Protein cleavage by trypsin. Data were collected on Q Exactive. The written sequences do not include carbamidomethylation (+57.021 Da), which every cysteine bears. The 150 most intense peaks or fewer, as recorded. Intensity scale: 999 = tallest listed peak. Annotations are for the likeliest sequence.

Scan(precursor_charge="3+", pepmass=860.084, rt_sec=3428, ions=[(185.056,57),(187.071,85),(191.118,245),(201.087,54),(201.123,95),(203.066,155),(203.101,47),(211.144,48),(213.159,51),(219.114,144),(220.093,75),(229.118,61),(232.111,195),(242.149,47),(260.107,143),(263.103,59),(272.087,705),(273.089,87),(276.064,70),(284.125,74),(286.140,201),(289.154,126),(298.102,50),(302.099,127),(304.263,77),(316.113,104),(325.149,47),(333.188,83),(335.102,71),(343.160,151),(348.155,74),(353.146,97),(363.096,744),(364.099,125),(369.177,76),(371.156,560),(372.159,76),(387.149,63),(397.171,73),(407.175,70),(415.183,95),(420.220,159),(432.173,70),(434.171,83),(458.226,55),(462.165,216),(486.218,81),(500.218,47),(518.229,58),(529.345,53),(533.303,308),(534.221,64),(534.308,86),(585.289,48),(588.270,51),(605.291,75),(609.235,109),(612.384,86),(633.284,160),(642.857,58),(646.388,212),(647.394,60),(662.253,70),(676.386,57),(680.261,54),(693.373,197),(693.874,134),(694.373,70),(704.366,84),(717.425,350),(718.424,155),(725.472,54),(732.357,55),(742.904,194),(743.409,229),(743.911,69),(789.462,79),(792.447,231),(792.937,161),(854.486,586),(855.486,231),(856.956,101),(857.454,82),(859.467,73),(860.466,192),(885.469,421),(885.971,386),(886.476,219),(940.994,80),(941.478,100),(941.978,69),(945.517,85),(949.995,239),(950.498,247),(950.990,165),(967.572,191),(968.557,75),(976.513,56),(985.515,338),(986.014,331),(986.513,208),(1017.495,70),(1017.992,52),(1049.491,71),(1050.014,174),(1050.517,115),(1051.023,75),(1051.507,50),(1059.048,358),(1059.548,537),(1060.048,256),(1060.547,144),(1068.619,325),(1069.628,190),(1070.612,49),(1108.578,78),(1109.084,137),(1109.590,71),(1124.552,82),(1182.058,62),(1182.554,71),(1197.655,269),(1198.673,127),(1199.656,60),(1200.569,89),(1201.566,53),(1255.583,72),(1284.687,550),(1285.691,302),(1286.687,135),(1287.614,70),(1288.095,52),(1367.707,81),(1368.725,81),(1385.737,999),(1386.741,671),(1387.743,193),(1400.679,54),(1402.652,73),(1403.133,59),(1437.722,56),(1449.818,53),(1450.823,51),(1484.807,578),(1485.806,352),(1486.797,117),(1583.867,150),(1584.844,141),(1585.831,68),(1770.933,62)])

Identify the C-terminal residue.
R (arginine).

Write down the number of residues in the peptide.
Peptide length = 24 residues.

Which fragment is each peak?
333.188 y3 +GTR, 420.220 y4 +S, 533.303 y5 +L, 646.388 y6 +I, 717.425 y7 +A, 854.486 y8 +H, 967.572 y9 +L, 1068.619 y10 +T, 1197.655 y11 +E, 1284.687 y12 +S, 642.857 y12++, 1385.737 y13 +T, 693.373 y13++, 1484.807 y14 +V, 742.904 y14++, 1583.867 y15 +V, 792.447 y15++, 856.956 y16++ +E, 885.469 y17++ +G, 949.995 y18++ +E, 985.515 y19++ +A, 1059.048 y20++ +F, 1108.578 y21++ +V, 203.066 b2 +SD, 363.096 b3 +C, 462.165 b4 +V, 609.235 b5 +F, 680.261 b6 +A, 940.994 y18-H2O++, 941.478 y18-NH3++, 976.513 y19-H2O++, 185.056 b2-H2O, 662.253 b6-H2O, 335.102 a3, 434.171 a4, 187.071 int. EG, 191.118 int. FA-CO, 201.087 int. AE, 201.123 int. VT, 219.114 int. FA, 229.118 int. EV, 232.111 int. CV-CO, 260.107 int. CV, 276.064 int. DC, 286.140 int. GEV, 298.102 int. EGE-H2O, 316.113 int. EGE, 348.155 int. FAE, 387.149 int. AEGE, 407.175 int. CVF, 415.183 int. EGEV, 364.099 b3 M+1, 534.308 y5 M+1, 647.394 y6 M+1, 693.874 y13++ M+1, 694.373 y13++ M+2, 718.424 y7 M+1, 743.409 y14++ M+1, 743.911 y14++ M+2, 855.486 y8 M+1, 857.454 y16++ M+1, 885.971 y17++ M+1, 886.476 y17++ M+2, 941.978 y18-NH3++ M+1, 950.498 y18++ M+1, 986.014 y19++ M+1, 986.513 y19++ M+2, 1059.548 y20++ M+1, 1060.048 y20++ M+2, 1060.547 y20++ M+3, 1069.628 y10 M+1, 1109.084 y21++ M+1, 1109.590 y21++ M+2, 1285.691 y12 M+1, 1286.687 y12 M+2, 1386.741 y13 M+1, 1387.743 y13 M+2, 1485.806 y14 M+1, 1486.797 y14 M+2

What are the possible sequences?
SDCVFAEGEVVTSETLHAILSGTR
Confidence in the match: secure, 99%

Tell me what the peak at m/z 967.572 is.
The signal at m/z 967.572 corresponds to y9, namely the last 9 residues (LHAILSGTR), charge 1+.